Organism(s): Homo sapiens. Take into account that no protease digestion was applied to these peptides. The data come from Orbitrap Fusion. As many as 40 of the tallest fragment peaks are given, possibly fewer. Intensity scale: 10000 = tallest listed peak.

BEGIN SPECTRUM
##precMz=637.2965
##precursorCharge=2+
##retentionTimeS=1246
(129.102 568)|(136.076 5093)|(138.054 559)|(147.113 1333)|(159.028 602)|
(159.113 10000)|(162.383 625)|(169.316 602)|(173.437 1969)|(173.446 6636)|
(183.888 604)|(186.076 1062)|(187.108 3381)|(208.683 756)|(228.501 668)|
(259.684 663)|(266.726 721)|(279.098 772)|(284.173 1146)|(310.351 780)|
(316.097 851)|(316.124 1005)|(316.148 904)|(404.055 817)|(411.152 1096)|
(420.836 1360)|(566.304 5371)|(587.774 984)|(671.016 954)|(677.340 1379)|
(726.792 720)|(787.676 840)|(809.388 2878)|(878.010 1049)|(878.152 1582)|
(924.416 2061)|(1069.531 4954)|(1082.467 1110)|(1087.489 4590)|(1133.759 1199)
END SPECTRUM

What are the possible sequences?
SVYDDQPNAHK, firm, 99%

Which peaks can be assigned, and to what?
m/z 159.113: a2+
m/z 566.304: y5+
m/z 136.076: Y immonium
m/z 1087.489: y9+
m/z 187.108: b2+
m/z 809.388: y7+
m/z 924.416: y8+
m/z 677.340: y6-NH3+
m/z 147.113: y1+
m/z 284.173: y2+
m/z 279.098: int YD
m/z 129.102: y1-H2O+

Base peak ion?
You are looking at a2+ at m/z 159.113, which corresponds to the first 2 residues (SV), charge 1+, minus CO.